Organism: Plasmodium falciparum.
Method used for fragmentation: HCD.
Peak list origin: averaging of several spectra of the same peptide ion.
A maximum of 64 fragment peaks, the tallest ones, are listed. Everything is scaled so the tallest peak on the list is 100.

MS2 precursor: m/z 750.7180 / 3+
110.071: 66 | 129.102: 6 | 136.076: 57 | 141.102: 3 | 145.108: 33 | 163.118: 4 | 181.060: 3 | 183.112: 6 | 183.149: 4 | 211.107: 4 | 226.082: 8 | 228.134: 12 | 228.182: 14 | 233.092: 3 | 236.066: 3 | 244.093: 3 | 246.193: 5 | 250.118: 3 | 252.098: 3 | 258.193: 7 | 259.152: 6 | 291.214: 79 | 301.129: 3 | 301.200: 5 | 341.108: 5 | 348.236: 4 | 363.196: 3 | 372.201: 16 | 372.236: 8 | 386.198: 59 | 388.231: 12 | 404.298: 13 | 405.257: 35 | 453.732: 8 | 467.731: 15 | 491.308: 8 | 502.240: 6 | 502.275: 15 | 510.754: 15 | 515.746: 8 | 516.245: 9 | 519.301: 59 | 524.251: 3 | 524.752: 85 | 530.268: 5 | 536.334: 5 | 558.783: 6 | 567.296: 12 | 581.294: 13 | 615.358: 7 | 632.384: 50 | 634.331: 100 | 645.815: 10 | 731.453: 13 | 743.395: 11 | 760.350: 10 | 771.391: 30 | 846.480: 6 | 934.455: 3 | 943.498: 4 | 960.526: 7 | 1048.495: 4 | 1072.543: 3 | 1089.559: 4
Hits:
1) (+144.10)-LNFDHYNIENDVLNNK(+144.10) - confident, 99%
Mods: an iTRAQ 4-plex tag on the N-terminus and an iTRAQ 4-plex tag on K16
Calculated monoisotopic mass: 2249.1320 Da
Bond coverage: 14 of 15
Order taken from the database: L13-N14
Fragment ions: 291.214 = y1; 405.257 = y2; 632.384 = y4; 731.453 = y5; 846.480 = y6; 960.526 = y7; 1089.559 = y8; 258.193 = b1; 372.236 = b2; 519.301 = b3; 634.331 = b4; 771.391 = b5; 386.198 = b5^2+; 934.455 = b6; 467.731 = b6^2+; 1048.495 = b7; 524.752 = b7^2+; 581.294 = b8^2+; 645.815 = b9^2+; 760.350 = b11^2+; 388.231 = y2-17; 615.358 = y4-17; 943.498 = y7-17; 1072.543 = y8-17; 502.275 = b3-17; 515.746 = b7-18^2+; 491.308 = a3; 743.395 = a5; 226.082 = internal EN-18; 228.134 = internal NI; 244.093 = internal EN; 301.129 = internal HY; 110.071 = H immonium; 136.076 = Y immonium; 145.108 = whole tag; 516.245 = b7-18^2+ 13C